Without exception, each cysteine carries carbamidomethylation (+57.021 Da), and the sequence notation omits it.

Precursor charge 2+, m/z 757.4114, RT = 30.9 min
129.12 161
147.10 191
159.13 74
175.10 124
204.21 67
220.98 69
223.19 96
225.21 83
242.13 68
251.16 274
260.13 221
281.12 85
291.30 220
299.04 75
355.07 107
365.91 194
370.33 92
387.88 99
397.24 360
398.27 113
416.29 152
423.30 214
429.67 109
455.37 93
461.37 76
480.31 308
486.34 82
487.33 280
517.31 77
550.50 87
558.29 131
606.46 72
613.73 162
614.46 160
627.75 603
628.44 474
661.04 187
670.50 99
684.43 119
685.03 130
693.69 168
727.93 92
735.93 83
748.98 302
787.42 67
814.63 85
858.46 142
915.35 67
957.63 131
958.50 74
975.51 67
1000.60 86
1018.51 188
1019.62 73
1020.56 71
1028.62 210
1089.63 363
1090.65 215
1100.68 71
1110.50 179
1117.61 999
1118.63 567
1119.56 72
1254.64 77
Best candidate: RISELTGCTVHLK [0.99]
Modifications: only the fixed ones; Elemental formula: C64H112N20O20S; Error: -0.0 ppm; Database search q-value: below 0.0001; Residues whose order the peaks leave open: R1-E4, T6-T9
Interpreted peaks: a1 or y1-H2O at 129.12 | y1 at 147.10 | y2 at 260.13 | y6-H2O++ or b7-H2O++ at 370.33 | y3 at 397.24 | y3 M+1 at 398.27 | b4 at 486.34 | b11++ at 627.75 | y12-H2O++ at 670.50 | b12++ at 684.43 | y8 at 915.35 | b9 at 1018.51 | b9 M+1 at 1019.62 | y9 at 1028.62 | b10-NH3 at 1100.68 | b10 at 1117.61 | b10 M+1 at 1118.63 | b11 at 1254.64

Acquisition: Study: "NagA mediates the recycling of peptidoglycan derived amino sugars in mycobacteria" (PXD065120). Taxonomy: Mycolicibacterium smegmatis. Cleavage enzyme: trypsin. Recorded on Orbitrap Fusion. Fragment tolerance: 0.5 m/z.